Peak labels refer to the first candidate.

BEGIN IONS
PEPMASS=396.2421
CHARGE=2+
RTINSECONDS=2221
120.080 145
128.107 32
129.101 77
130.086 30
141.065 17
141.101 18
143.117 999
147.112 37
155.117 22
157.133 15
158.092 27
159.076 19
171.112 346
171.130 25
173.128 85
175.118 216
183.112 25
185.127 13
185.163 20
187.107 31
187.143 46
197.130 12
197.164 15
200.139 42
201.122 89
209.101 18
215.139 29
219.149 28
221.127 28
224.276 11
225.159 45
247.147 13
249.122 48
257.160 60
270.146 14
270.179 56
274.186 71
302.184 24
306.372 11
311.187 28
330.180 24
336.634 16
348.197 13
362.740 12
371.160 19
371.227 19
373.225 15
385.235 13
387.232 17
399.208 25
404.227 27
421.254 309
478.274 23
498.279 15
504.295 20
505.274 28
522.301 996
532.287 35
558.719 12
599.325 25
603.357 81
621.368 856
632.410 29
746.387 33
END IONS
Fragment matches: 120.080 is immonium F | 143.117 is a2 | 158.092 is y1-NH3 | 171.112 is b2 | 173.128 is int. VT-CO | 175.118 is y1 | 183.112 is int. VT-H2O | 201.122 is int. VT | 221.127 is int. TF-CO | 249.122 is int. TF | 257.160 is y2-NH3 | 270.179 is b3 | 274.186 is y2 | 302.184 is y5-H2O^2 | 311.187 is y5^2 | 371.227 is b4 | 387.232 is precursor-H2O^2 | 404.227 is y3-NH3 | 421.254 is y3 | 504.295 is y4-H2O | 505.274 is y4-NH3 | 522.301 is y4 | 603.357 is y5-H2O | 621.368 is y5
Candidates:
#1 GLVTFVR [98%]
Molecular formula: C37H62N10O9
Monoisotopic mass: 790.4701 Da
Error: -0.6 ppm
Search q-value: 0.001
Source protein: Uridine kinase (CELE_F19B6.1, H2L2A8)
Location: 361-367
Protein's organism: Caenorhabditis elegans
Observed mass: 790.470 Da

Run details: Derived from Caenorhabditis elegans. The sample: material: embryos; treatment: heat stress (26 °C); extract: GFP-Trap immunoprecipitation. Digestion was done with trypsin. Spectra from Orbitrap Exploris 480, fragmentation method HCD.